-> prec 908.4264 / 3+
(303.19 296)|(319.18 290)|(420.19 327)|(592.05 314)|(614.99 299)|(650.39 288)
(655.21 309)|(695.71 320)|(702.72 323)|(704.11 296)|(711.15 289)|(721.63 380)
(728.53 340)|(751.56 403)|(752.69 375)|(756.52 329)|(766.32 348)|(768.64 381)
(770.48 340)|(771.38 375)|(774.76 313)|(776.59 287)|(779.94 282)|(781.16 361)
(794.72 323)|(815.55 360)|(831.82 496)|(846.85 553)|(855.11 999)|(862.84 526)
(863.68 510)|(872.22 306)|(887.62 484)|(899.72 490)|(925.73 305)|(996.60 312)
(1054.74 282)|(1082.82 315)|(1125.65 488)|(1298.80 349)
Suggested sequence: LSAM[Oxidation]AASPAAC[Carbamidomethyl]LSSTYEASSFLATGSR (confidence 90%)
Molecular formula: C114H183N31O42S2; Calculated monoisotopic mass: 2722.2578 Da; Bond coverage: 8 of 26; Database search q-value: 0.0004; Protein: WD-40 repeat protein (TGME49_234610, S8EWL0); Location: 571-597; Taxon: Toxoplasma gondii; Observed mass: 2722.257 Da
Fragment matches:
* 319.18 = y3
* 420.19 = y4
* 695.71 = y13^2+
* 751.56 = y7
* 887.62 = b10
* 925.73 = y9
* 996.60 = y10
* 1125.65 = y11

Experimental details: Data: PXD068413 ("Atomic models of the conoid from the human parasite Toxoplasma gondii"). The material is from Toxoplasma gondii. Peptides were generated by digestion with trypsin. Mass spectrometer used: Orbitrap Eclipse. Low-resolution MS/MS; allow 0.5 m/z on fragment masses.